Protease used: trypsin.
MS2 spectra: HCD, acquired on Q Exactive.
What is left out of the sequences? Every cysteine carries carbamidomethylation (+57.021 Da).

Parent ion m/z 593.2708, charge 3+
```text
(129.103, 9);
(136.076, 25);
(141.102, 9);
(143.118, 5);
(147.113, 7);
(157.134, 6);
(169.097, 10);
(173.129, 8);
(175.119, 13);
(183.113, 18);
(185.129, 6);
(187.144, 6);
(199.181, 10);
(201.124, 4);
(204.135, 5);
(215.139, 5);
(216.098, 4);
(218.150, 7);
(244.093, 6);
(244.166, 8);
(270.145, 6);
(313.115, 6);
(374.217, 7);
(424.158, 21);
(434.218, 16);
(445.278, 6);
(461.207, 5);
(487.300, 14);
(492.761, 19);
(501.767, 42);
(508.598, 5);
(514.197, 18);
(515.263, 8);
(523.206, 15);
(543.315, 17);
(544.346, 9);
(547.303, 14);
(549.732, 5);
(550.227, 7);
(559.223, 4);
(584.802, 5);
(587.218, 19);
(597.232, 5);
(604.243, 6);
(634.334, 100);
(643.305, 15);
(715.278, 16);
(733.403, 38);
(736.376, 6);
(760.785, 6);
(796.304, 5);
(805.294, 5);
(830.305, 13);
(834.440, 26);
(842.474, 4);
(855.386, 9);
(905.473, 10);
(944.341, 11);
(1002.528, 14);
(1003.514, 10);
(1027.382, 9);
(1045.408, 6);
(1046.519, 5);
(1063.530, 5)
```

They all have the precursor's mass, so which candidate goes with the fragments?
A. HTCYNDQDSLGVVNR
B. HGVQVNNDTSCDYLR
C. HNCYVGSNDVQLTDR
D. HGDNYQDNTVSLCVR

The peptide is HGDNYQDNTVSLCVR (D).

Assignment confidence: 99%
Labelled peaks:
y1: 175.119
y3: 434.218
y4: 547.303
y5: 634.334
y6: 733.403
y7: 834.440
y9: 1063.530
b4: 424.158
b5: 587.218
b6: 715.278
b7: 830.305
b8: 944.341
b9: 1045.408
b9++: 523.206
b9-H2O: 1027.382
b9-H2O++: 514.197
a5: 559.223
int. TV-CO: 173.129
int. TV-H2O: 183.113
int. TV: 201.124
int. NT: 216.098
int. QD: 244.093
imm. Y: 136.076